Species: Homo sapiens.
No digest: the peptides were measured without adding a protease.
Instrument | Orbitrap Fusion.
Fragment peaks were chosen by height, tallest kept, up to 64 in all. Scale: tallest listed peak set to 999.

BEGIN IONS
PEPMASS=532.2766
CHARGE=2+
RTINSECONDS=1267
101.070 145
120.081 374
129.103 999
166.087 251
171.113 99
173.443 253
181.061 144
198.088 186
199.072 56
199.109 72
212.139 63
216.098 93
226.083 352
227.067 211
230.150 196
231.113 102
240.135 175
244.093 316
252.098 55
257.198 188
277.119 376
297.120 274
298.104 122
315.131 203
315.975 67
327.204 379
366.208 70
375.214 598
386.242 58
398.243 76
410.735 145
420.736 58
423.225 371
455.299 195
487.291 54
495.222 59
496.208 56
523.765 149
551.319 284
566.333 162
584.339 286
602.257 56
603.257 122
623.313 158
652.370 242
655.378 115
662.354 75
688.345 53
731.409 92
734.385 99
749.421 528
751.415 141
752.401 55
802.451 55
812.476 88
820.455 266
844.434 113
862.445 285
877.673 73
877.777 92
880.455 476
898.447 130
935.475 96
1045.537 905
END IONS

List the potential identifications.
QDAPTKKEF
P(correct): 0.99
Alternatives: none found

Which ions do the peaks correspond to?
375.214 (y6^2), 749.421 (y6), 880.455 (b8-18), 327.204 (internal PTK), 277.119 (y2-18), 120.081 (immonium F), 423.225 (y3), 226.083 (b2-18), 244.093 (b2), 584.339 (internal PTKKE), 551.319 (y4), 297.120 (b3-18), 820.455 (y7), 166.087 (y1), 652.370 (y5), 227.067 (b2-17), 315.131 (b3), 230.150 (internal TK), 455.299 (internal PTKK), 257.198 (internal KK), 623.313 (b6-18), 523.765 (p-17^2), 101.070 (a1), 410.735 (y7^2), 751.415 (b7-18), 298.104 (b3-17), 171.113 (internal PT-28), 216.098 (a2), 731.409 (y6-18), 398.243 (internal APTK), 199.109 (internal PT), 366.208 (y6-18^2), 212.139 (internal TK-18), 495.222 (b5-18), 386.242 (internal KKE), 496.208 (b5-17), 752.401 (b7-17), 802.451 (y7-18), 487.291 (internal TKKE)

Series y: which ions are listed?
y1, y3, y4, y5, y6 and y7.

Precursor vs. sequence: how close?
The theoretical m/z is 532.2746, which gives an error of +3.8 ppm.

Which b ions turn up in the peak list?
b2 and b3.

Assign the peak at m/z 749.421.
The peak at m/z 749.421 belongs to y6, i.e. the last 6 residues (PTKKEF), charge 1+.